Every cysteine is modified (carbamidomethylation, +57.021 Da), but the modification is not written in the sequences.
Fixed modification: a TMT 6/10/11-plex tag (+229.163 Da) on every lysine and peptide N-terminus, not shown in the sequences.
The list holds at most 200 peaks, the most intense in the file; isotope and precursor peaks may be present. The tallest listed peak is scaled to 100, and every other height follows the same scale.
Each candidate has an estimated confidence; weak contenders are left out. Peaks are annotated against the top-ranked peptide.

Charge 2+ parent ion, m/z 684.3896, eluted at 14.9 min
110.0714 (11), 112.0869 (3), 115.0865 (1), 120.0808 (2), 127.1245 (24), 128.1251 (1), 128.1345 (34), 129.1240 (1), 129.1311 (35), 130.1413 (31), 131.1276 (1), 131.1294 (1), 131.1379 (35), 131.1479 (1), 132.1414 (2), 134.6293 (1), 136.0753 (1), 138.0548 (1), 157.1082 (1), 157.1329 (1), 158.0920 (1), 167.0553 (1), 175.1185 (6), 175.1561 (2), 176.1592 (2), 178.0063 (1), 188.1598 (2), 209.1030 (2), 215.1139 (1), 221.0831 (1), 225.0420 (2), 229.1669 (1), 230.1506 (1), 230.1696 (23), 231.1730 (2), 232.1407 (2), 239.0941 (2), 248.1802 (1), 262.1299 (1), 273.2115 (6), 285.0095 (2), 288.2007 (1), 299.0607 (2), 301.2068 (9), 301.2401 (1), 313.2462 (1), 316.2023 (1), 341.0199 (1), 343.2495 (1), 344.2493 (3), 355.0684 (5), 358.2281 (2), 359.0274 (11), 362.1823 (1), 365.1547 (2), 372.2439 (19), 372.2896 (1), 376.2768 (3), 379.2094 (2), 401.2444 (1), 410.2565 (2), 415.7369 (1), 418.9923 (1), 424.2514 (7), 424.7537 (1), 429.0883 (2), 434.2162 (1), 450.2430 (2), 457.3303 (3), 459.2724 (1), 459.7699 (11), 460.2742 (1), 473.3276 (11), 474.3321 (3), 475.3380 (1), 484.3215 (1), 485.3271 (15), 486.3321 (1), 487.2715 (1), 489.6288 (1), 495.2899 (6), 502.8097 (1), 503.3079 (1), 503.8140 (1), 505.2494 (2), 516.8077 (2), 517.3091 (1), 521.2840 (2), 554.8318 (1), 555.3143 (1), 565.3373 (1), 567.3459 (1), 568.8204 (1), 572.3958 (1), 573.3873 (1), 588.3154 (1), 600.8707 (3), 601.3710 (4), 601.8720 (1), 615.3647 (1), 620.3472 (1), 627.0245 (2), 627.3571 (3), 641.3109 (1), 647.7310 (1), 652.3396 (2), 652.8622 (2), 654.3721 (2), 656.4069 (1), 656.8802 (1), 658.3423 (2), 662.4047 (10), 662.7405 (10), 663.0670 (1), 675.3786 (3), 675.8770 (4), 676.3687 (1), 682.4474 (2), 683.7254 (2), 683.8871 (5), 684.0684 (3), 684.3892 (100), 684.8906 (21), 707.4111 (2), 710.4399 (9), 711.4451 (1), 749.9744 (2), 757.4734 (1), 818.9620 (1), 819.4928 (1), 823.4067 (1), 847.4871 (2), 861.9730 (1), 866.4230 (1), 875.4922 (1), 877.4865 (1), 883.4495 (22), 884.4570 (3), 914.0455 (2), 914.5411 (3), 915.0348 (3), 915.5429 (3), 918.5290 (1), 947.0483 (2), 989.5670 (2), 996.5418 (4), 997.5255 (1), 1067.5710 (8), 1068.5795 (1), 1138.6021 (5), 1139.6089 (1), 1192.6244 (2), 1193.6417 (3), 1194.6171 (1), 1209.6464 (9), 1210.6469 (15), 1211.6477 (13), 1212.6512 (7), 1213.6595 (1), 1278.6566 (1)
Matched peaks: y1 +R 175.1185 | y2 +G 232.1407 | y3 +F 379.2094 | y4 +A 450.2430 | y5 +A 521.2840 | y6 +H 658.3423 | y8 +PQ 883.4495 | y9 +L 996.5418 | y10 +A 1067.5710 | b1 +A 301.2068 | b2 +A 372.2439 | b3 +L 485.3271 | b5 +PQ 710.4399 | b6 +H 847.4871 | b6++ 424.2514 | b7 +A 918.5290 | b7++ 459.7699 | b8 +A 989.5670 | b8++ 495.2899 | b9++ +F 568.8204 | b10 +G 1193.6417 | y1-H2O 157.1082 | y1-NH3 158.0920 | y2-NH3 215.1139 | y3-NH3 362.1823 | y6-NH3 641.3109 | y8-NH3 866.4230 | b6-NH3++ 415.7369 | a1 273.2115 | a2 344.2493 | a3 457.3303 | a5 682.4474 | precursor-H2O++ 675.3786 | precursor-NH3++ 675.8770 | precursor++ 684.3892 | int HA 209.1030 | int PQHA 434.2162 | int PQHAA 505.2494 | H immonium 110.0714 | R-NH3 immonium 112.0869 | F immonium 120.0808 | tag ion 230.1696 | tag reporter 127.1245 | tag reporter 128.1251 | tag reporter 128.1345 | tag reporter 129.1311 | tag reporter 130.1413 | tag reporter 131.1379 | tag reporter 131.1479 | tag reporter isotope 132.1414 | tag ion isotope 231.1730 | b6++ isotope 424.7537 | b7++ isotope 460.2742 | b3 isotope 486.3321 | precursor++ isotope 684.8906 | b5 isotope 711.4451 | y8 isotope 884.4570 | y10 isotope 1068.5795
First choice: AALPQHAAFGR
Probability: 99%
Mods: only the fixed ones | Explained intensity: 68% | Cleavages seen: 9 of 10 | Taxon: Gallus gallus

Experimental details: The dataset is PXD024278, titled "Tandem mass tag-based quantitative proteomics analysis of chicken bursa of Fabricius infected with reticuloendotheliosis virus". The sample under study is from Gallus gallus. Digestion of the proteins employed trypsin. Precursors were fragmented using HCD; instrument: Q Exactive Plus.